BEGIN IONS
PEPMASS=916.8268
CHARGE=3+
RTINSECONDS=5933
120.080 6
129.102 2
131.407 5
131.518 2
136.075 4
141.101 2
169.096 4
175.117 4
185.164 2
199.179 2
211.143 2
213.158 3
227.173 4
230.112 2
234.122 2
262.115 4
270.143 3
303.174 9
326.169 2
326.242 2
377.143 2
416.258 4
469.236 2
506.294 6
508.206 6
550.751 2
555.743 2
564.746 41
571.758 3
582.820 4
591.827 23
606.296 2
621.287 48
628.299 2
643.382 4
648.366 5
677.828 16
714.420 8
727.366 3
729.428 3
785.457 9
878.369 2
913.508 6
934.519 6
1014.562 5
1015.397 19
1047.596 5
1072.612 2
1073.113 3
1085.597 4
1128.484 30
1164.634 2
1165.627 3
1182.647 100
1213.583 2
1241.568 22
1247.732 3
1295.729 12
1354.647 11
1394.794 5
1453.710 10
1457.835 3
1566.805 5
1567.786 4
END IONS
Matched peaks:
* 136.075 = Y immonium
* 141.101 = int. PA-CO
* 169.096 = int. PA
* 175.117 = y1+
* 185.164 = int. VL-CO
* 199.179 = int. LL-CO
* 211.143 = int. IP
* 213.158 = int. VL
* 227.173 = int. LL
* 230.112 = int. TQ
* 270.143 = int. PAT
* 303.174 = y3+
* 326.242 = int. VLL
* 416.258 = y4+
* 469.236 = int. PATQA
* 508.206 = b9++
* 555.743 = b10-H2O++
* 564.746 = b10++
* 582.820 = y12-H2O++
* 591.827 = y12++
* 621.287 = b11++
* 643.382 = y6+
* 648.366 = y13++
* 677.828 = b12++
* 714.420 = y7+
* 727.366 = b13++
* 785.457 = y8+
* 913.508 = y9+
* 1014.562 = y10+
* 1015.397 = b9+
* 1085.597 = y11+
* 1128.484 = b10+
* 1164.634 = y12-H2O+
* 1165.627 = y12-NH3+
* 1182.647 = y12+
* 1241.568 = b11+
* 1295.729 = y13+
* 1354.647 = b12+
* 1394.794 = y14+
* 1453.710 = b13+
* 1566.805 = b14+
Likeliest peptide: DYAEHNDAVLLLVIPATQAANILGAR, probability 0.99
Mods: none | Chemical formula: C122H198N34O38 | Theoretical neutral mass: 2747.4606 Da | Error: -0.7 ppm | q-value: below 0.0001 | Protein match: dynamin GTPase (AXG93_1838s1110, A0A176WGT2) | Location: 160-185 | Organism: Marchantia polymorpha | Order taken from the database: D1-V9, N21-I22, G24-A25

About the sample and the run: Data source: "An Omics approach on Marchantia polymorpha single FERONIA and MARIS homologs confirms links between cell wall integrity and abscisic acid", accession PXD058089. The sample originates from Marchantia polymorpha. The sample: run type: fraction series; material: thallus with rhizoids; pooled conditions: Tak-1, Tak-2, Mpfer-1, Mpmri-1; extract: strong cation exchange fractionation; fraction: SCX fraction 8. For digestion, trypsin was used. These are HCD spectra acquired on Q Exactive Plus.